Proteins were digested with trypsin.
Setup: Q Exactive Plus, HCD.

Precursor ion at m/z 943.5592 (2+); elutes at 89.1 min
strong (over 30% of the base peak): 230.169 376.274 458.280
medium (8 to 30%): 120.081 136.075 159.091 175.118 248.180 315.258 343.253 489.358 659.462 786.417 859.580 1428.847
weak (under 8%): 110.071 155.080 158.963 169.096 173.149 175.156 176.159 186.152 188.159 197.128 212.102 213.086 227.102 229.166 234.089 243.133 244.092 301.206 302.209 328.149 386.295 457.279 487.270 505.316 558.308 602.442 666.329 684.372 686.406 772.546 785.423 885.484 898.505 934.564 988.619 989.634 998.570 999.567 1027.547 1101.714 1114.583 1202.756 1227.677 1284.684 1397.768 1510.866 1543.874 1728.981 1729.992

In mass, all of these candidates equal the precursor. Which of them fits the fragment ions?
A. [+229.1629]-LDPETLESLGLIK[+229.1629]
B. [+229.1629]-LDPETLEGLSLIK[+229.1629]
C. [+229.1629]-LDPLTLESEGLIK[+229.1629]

Selected: A, [+229.1629]-LDPETLESLGLIK[+229.1629]. Matched b and y ions per candidate: 20 for A, 18 for B and 12 for C.

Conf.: high
Ion assignments: [(458.280, "b2"), (230.169, "tag ion"), (376.274, "y1"), (1428.847, "y11"), (343.253, "b1"), (489.358, "y2"), (659.462, "y4"), (315.258, "a1"), (859.580, "y6"), (684.372, "b4"), (1284.684, "b10"), (602.442, "y3"), (1114.583, "b8"), (988.619, "y7"), (1397.768, "b11"), (898.505, "b6"), (785.423, "b5"), (1027.547, "b7"), (772.546, "y5"), (1543.874, "y12"), (1202.756, "y9"), (328.149, "PET internal"), (1101.714, "y8"), (227.102, "PE internal"), (934.564, "precursor-H2O(2+)"), (213.086, "DP internal"), (243.133, "LE internal")]